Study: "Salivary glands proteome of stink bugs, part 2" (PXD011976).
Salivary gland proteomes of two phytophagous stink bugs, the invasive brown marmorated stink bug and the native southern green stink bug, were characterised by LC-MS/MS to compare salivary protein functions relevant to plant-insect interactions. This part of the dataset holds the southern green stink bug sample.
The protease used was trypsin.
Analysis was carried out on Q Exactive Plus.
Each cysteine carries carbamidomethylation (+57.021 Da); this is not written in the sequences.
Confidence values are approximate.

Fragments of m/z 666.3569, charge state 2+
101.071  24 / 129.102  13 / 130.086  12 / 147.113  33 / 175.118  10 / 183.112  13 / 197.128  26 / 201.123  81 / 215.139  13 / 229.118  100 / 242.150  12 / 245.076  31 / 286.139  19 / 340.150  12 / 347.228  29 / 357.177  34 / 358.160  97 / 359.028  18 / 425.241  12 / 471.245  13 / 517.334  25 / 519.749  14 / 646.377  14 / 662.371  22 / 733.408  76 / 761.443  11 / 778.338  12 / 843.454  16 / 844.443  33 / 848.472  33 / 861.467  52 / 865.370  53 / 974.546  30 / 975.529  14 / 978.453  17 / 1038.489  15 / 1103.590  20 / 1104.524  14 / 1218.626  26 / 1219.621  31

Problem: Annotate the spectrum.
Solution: 147.113 -> y(1) +K | 347.228 -> y(3) +TV | 517.334 -> y(5) +GI | 646.377 -> y(6) +E | 733.408 -> y(7) +S | 861.467 -> y(8) +Q | 974.546 -> y(9) +L | 1103.590 -> y(10) +E | 1218.626 -> y(11) +D | 229.118 -> b(2) +ID | 358.160 -> b(3) +E | 471.245 -> b(4) +L | 129.102 -> y(1)-H2O | 130.086 -> y(1)-NH3 | 843.454 -> y(8)-H2O | 844.443 -> y(8)-NH3 | 340.150 -> b(3)-H2O | 201.123 -> a(2) | 197.128 -> int IT-H2O | 215.139 -> int IT | 242.150 -> int LQ | 245.076 -> int DE | 101.071 -> imm(Q) | 1219.621 -> y(11) M+1

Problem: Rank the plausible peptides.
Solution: IDELQSEGITVK [very high]

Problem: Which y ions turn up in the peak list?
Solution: y1, y3, y5, y6, y7, y8, y9, y10 and y11.

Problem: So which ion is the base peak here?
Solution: The ion observed at m/z 229.118 is b(2). It represents the first 2 residues (ID), charge 1+.

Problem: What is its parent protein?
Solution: Protein tyrosine phosphatase type IVA 1 (NEZAVI_LOCUS15923, A0A9P0HVB0), residues 67 to 78.